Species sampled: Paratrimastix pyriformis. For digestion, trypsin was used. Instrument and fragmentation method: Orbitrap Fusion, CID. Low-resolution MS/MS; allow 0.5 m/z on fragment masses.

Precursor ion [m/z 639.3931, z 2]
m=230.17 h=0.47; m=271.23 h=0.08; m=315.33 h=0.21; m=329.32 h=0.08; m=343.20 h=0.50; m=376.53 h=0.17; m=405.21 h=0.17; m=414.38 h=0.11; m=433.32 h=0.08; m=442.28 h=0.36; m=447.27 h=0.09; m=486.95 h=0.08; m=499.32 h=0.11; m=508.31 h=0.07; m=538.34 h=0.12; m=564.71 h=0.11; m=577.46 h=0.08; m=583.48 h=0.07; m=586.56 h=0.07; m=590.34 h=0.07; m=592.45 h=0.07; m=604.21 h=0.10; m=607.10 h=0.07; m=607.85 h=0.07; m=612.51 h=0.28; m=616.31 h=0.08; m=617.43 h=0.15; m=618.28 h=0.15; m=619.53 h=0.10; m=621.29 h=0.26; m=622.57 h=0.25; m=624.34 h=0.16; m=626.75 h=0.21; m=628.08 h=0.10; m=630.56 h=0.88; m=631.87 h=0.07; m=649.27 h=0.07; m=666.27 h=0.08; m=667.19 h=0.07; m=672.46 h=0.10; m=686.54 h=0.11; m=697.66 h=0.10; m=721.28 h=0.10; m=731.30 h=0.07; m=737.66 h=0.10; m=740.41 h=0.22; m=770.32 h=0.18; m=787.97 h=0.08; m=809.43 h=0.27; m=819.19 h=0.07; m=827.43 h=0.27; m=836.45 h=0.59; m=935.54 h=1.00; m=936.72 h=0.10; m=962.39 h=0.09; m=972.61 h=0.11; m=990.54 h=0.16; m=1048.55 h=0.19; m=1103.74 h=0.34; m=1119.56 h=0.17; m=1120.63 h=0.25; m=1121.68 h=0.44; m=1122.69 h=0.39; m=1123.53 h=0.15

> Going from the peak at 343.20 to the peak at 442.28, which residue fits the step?
Peak-to-peak difference 99.08; matches valine (V), residue mass 99.07.

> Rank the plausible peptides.
1) [TMT6plex]-IVGLQSYLR, 0.99

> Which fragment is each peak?
271.23 = y2-NH3 | 315.33 = a1 | 343.20 = b1 | 414.38 = a2 | 442.28 = b2 | 499.32 = b3 | 538.34 = y4 | 612.51 = b4 | 630.56 = parent-H2O++ | 649.27 = y5-NH3 | 666.27 = y5 | 740.41 = b5 | 809.43 = b6-H2O | 827.43 = b6 | 836.45 = y7 | 935.54 = y8 | 936.72 = y8 M+1 | 972.61 = b7-H2O | 990.54 = b7 | 1103.74 = b8

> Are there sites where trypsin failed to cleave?
Missed cleavages: none.